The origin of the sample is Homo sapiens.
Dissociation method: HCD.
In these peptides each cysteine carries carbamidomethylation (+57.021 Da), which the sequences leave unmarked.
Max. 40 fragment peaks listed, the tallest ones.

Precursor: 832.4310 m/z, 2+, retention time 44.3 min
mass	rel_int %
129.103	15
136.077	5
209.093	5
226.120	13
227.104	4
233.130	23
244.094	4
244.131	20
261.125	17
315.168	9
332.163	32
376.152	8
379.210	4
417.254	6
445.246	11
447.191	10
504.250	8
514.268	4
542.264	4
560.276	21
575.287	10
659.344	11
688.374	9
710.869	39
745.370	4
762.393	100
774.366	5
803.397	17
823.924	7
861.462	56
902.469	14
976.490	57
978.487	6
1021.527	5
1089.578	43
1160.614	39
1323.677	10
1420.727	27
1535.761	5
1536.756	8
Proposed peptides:
  KDPYALDVPNTAFGR - firm
Elemental formula: C75H114N20O23
Monoisotopic mass: 1662.8366 Da
Error: +6.5 ppm
Bond coverage: 10 of 14
Observed mass: 1662.847 Da
Order not fixed by the main ion series: P9-A12, F13-G14
Peak labels: 762.39 [y7], 976.49 [y9], 861.46 [y8], 1089.58 [y10], 1160.61 [y11], 710.87 [y13(2+)], 332.16 [int PYA], 1420.73 [y13], 233.13 [int PY-CO], 560.28 [int PYALD], 244.13 [b2], 261.13 [int PY], 803.40 [b7], 902.47 [b8], 226.12 [b2-H2O], 445.25 [int PYAL], 659.34 [int PYALDV], 1323.68 [y12], 575.29 [b5], 447.19 [int DPYA], 688.37 [b6], 1536.76 [y14 isotope], 504.25 [b4], 376.15 [int DPY], 823.92 [parent-NH3(2+)], 136.08 [Imm-Y], 1535.76 [y14], 379.21 [y3], 745.37 [b14(2+)], 227.10 [b2-NH3]